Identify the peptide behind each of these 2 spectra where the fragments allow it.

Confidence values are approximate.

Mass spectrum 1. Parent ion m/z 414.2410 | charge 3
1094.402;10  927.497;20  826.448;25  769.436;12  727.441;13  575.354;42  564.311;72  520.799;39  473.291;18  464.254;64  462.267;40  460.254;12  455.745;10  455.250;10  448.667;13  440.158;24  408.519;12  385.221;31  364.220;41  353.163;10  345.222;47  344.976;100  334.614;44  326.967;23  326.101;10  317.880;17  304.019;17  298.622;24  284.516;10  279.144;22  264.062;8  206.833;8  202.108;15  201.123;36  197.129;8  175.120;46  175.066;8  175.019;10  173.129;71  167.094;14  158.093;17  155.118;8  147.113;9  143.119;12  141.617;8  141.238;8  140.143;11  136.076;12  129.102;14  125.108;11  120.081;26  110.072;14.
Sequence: LSLTGH(+57.02)ISTVR
Probability correct: 0.90
Other possibilities: none in contention
Modifications: carbamidomethylation on H6
Theoretical neutral mass: 1239.6935 Da
Backbone bonds with an ion: 8 of 10
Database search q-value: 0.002
Protein's organism: Homo sapiens
Observed mass: 1239.701 Da
Order taken from the database: S8-V10
Assigned peaks: Imm-H 110.072; y1-NH3 158.093; a2 173.129; y1 175.120; b2 201.123; y6++ 385.221; y8-H2O++ 455.250; y8-NH3++ 455.745; y4 462.267; y8++ 464.254; y9++ 520.799; y10++ 564.311; y5 575.354; y6 769.436; y7 826.448; y8 927.497

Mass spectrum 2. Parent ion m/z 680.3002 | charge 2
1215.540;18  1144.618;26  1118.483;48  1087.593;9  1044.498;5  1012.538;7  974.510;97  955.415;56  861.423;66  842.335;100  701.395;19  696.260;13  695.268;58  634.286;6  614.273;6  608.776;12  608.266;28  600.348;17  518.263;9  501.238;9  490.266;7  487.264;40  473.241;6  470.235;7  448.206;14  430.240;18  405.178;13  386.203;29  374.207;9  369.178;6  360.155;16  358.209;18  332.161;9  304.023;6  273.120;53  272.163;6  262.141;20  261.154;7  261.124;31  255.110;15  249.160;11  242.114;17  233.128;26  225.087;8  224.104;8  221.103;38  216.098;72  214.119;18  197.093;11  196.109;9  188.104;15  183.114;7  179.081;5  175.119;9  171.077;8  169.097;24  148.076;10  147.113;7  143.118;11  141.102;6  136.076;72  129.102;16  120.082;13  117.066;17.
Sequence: (+57.02)-SPYLFSC(+57.02)GEDK
Probability correct: 0.80
Other possibilities: none in contention
Observed mass: 1358.586 Da
Assigned peaks: a1 117.066; Imm-F 120.082; y1-H2O 129.102; Imm-Y 136.076; y1 147.113; a2 214.119; b2-H2O 224.104; b2 242.114; y2 262.141; int PYL 374.207; b3 405.178; y4 448.206; a4 490.266; b4 518.263; y6 695.268; y7 842.335; y8 955.415; y9 1118.483; y10 1215.540

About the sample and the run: The sample was obtained from Homo sapiens. Digest: trypsin. Instrument used: Q Exactive. Fragmentation used: HCD.